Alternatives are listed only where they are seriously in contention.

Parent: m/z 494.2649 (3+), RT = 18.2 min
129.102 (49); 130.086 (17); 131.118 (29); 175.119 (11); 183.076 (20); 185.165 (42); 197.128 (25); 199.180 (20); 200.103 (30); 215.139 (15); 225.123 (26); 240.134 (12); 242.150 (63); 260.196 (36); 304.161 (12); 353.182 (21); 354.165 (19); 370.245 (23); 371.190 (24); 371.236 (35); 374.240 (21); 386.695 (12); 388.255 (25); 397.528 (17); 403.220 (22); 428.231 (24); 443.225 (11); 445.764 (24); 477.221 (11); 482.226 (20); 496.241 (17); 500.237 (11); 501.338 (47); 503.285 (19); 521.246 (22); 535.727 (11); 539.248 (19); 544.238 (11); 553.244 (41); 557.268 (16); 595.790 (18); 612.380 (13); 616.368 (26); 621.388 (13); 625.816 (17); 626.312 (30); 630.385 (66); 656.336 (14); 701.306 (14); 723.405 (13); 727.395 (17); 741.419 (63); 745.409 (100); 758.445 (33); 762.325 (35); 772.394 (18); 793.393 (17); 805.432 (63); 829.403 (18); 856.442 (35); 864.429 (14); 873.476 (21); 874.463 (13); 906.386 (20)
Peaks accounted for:
200.103 y3^2 +S(fo)HK
557.268 y5 +AS
656.336 y6 +V
793.393 y7 +H
864.429 y8 +A
129.102 y1-H2O
130.086 y1-NH3
625.816 y11-H2O^2
626.312 y11-NH3^2
185.165 a2
Suggested sequence: VIQYLAHVASS(fo)HK (prob. 20%); alternatively VIQYLAHVAS(fo)SHK (prob. 15%); alternatively AQQLDVQFYQLK (prob. 10%)

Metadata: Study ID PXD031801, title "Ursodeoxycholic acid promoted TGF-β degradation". Sampled organism(s): Mus musculus. Proteins were cut into peptides with trypsin. Instrument: Orbitrap Fusion Lumos; fragmentation: HCD.